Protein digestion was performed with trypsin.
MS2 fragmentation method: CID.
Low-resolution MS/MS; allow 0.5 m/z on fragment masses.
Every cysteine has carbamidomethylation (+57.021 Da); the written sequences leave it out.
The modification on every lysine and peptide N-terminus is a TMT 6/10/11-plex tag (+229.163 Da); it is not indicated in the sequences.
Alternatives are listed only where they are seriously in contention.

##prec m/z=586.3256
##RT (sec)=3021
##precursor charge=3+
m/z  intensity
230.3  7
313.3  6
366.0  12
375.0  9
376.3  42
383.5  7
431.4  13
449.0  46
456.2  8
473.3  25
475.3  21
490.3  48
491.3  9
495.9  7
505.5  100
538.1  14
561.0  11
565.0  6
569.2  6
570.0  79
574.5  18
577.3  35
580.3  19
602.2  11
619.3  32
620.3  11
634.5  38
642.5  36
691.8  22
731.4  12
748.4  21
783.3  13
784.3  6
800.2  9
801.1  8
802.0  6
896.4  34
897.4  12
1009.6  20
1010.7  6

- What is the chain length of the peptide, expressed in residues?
  It contains 11 residues.

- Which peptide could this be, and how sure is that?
  SMATYLLEENK, almost certain, 99%

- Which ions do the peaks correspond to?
    375.0 y4++
  376.3 y1
  431.4 y5++
  449.0 b6++
  473.3 y2-NH3
  490.3 y2
  505.5 b7++
  561.0 b8-H2O++ or y7-NH3++
  569.2 y7++
  570.0 b8++
  580.3 precursor-H2O+++
  602.2 b4-H2O or y3-NH3
  619.3 y3
  634.5 b9++
  691.8 b10++
  731.4 y4-NH3
  748.4 y4
  783.3 b5
  784.3 b5 13C
  896.4 b6
  897.4 b6 13C
  1009.6 b7
  1010.7 b7 13C

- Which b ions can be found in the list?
  b5, b6, b7, b8, b9 and b10.

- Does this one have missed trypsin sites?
  No missed cleavages.